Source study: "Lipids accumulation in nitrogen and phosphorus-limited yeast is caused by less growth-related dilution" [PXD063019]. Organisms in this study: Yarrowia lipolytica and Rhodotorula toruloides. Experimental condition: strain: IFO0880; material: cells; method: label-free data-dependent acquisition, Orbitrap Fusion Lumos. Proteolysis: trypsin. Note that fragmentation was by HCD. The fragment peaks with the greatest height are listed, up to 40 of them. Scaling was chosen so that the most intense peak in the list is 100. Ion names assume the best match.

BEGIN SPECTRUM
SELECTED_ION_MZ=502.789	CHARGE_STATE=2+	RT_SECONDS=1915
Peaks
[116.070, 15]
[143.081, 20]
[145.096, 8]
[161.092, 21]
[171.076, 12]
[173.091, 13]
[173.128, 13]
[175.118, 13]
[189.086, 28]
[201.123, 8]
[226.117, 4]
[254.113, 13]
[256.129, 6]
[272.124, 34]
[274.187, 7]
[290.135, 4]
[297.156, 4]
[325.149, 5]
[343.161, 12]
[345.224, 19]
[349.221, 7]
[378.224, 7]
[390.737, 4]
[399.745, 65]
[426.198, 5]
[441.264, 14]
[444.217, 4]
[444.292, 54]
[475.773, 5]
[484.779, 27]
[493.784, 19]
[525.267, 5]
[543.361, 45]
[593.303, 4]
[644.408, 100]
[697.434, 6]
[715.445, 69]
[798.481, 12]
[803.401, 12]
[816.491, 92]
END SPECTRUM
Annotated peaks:
175.12 → y1
274.19 → y2
345.22 → y3
444.29 → y4
543.36 → y5
644.41 → y6
715.45 → y7
816.49 → y8
189.09 → b2
290.14 → b3
697.43 → y7-H2O
349.22 → y7-H2O^2
798.48 → y8-H2O
399.75 → y8-H2O^2
171.08 → b2-H2O
272.12 → b3-H2O
343.16 → b4-H2O
161.09 → a2
493.78 → parent-H2O^2
145.10 → int. TA-CO
173.09 → int. TA
173.13 → int. TV-CO
201.12 → int. TV
Suggested sequence: STTATVVAVR, probability 99%
Modifications: none | Elemental formula: C42H77N13O15 | Theoretical neutral mass: 1003.5662 Da | Backbone bonds with an ion: 8 of 9 | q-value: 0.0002 | Termini: one end was not made by the enzyme